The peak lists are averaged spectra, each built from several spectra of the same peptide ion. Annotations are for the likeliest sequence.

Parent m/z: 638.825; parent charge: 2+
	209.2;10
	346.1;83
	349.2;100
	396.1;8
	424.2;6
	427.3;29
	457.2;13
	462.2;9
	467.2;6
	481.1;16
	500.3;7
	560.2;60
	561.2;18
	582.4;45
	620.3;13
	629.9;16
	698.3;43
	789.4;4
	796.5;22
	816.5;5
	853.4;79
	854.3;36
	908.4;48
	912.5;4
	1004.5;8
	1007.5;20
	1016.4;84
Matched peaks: y3 +NGR = 346.1 | y5 +VD = 560.2 | y6²⁺ +H = 349.2 | y7 +V = 796.5 | y8 +G = 853.4 | y8²⁺ = 427.3 | y9 +Y = 1016.4 | y10²⁺ +F = 582.4 | b3 +LFY = 424.2 | b4 +G = 481.1 | b7 +VHV = 816.5 | b8-H2O²⁺ = 457.2 | a3 = 396.1 | prec-H2O²⁺ = 629.9 | y5+i = 561.2 | y8+i = 854.3
Plausible peptides:
1. LFYGVHVDNGR - 99%
Mods: none
Chemical formula: C58H85N17O16
Calculated mass: 1275.6360 Da
Share of listed intensity explained: 78%
Backbone bonds with an ion: 8 of 10
From protein: Sulfite reductase [ferredoxin], chloroplastic (SIR, O23813)
Protein positions: 418-428
Protein's organism: Zea mays
Order not shown by the fragments: N9-R11

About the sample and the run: The sample comes from Zea mays. The experiment used HCD for fragmentation. The fragment scans are low resolution (about ±0.5 m/z).